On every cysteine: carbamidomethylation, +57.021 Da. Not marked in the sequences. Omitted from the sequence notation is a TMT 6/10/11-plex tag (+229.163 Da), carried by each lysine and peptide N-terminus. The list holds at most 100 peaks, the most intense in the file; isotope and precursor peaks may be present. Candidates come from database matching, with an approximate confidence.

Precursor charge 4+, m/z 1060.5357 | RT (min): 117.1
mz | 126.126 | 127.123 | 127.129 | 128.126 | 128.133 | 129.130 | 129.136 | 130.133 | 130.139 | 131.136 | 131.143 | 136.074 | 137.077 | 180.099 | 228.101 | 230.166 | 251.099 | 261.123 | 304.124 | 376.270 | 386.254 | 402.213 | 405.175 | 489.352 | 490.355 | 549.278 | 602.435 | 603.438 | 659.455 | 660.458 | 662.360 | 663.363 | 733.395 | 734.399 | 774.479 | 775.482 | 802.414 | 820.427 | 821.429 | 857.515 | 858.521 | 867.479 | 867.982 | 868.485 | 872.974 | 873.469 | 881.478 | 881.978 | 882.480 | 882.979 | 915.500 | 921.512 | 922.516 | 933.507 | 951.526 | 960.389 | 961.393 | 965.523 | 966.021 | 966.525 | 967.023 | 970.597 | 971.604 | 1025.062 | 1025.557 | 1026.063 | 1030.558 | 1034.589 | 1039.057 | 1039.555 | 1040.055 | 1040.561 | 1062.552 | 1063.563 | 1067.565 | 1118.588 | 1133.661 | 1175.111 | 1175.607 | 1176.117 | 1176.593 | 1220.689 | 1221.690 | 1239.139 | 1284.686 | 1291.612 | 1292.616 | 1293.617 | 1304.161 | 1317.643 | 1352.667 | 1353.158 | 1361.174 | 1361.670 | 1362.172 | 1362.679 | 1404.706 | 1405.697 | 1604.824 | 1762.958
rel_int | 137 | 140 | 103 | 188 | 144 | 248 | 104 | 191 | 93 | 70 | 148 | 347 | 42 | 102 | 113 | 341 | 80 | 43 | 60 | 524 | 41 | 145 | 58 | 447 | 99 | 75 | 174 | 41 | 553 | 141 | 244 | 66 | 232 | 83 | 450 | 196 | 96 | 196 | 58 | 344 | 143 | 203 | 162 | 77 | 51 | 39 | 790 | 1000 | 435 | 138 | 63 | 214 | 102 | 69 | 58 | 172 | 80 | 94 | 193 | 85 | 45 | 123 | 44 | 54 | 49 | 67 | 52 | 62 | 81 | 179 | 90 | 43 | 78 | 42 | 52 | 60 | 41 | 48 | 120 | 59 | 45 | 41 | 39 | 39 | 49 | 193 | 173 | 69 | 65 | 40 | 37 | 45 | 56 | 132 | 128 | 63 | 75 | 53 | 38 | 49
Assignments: reporter = 126.126, reporter = 127.123, reporter = 127.129, reporter = 128.126, reporter = 128.133, reporter = 129.130, reporter = 129.136, reporter = 130.133, reporter = 130.139, reporter = 131.136, reporter = 131.143, imm(Y) = 136.074, imm(Y) 13C = 137.077, cleaved tag = 230.166, int SY = 251.099, int IM(+15.99) = 261.123, y_1 = 376.270, b_2 = 402.213, y_2 = 489.352, y_2 13C = 490.355, b_3 = 549.278, y_3 = 602.435, y_3 13C = 603.438, y_4 = 659.455, y_4 13C = 660.458, b_4 = 662.360, b_4 13C = 663.363, b_5 = 733.395, b_5 13C = 734.399, y_5 = 774.479, y_5 13C = 775.482, b_6-H2O = 802.414, b_6 = 820.427, b_6 13C = 821.429, y_6-CH4SO = 857.515, y_6-CH4SO 13C = 858.521, b_12-NH3^2 = 872.974, b_12-NH3^2 13C = 873.469, b_12^2 = 881.478, b_12^2 13C = 881.978, b_12^2 13C2 = 882.480, b_12^2 13C3 = 882.979, b_7-H2O = 915.500, y_6 = 921.512, y_6 13C = 922.516, b_7 = 933.507, b_14^2 = 965.523, b_14^2 13C = 966.021, b_14^2 13C2 = 966.525, b_14^2 13C3 = 967.023, y_7-CH4SO = 970.597, y_7-CH4SO 13C = 971.604, y_7 = 1034.589, b_15^2 = 1039.057, b_15^2 13C = 1039.555, b_15^2 13C2 = 1040.055, b_15^2 13C3 = 1040.561, b_8 = 1062.552, b_8 13C = 1063.563, b_16^2 = 1067.565, y_8-CH4SO = 1133.661, b_18^2 = 1175.111, b_18^2 13C = 1175.607, b_18^2 13C2 = 1176.117, b_9 = 1176.593, y_9-CH4SO = 1220.689, y_9-CH4SO 13C = 1221.690, b_19^2 = 1239.139, y_9 = 1284.686, b_10 = 1291.612, b_10 13C = 1292.616, b_10 13C2 = 1293.617, b_21-NH3^2 = 1352.667, b_21-NH3^2 13C = 1353.158, b_21^2 = 1361.174, b_21^2 13C = 1361.670, b_21^2 13C2 = 1362.172, b_21^2 13C3 = 1362.679, b_11 = 1404.706, b_11 13C = 1405.697
ID: GDFLASLENDIKPAFGTNQEDYASYIM(+15.99)N(+0.98)GIIK - high
PTMs: oxidation on M27 and deamidation on N28; Chemical formula: C182[13C]12H299N40[15N]3O60S; Theoretical neutral mass: 4238.1702 Da; Precursor error: -13.3 ppm; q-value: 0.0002; Protein match: Vesicle-fusing ATPase (Nsf, P46460); Position in protein: 478-509; Organism: Mus musculus; Observed mass: 4238.114 Da; Order not shown by the fragments: G1-D2, P13-A14, T17-N18, E20-D21, Y22-A23, S24-Y25

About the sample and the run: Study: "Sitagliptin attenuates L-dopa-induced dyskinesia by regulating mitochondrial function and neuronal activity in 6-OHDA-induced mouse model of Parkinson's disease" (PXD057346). Species of origin: Mus musculus. The proteins had been digested by trypsin. The measurements used Orbitrap Exploris 240 as the mass spectrometer and HCD for fragmentation.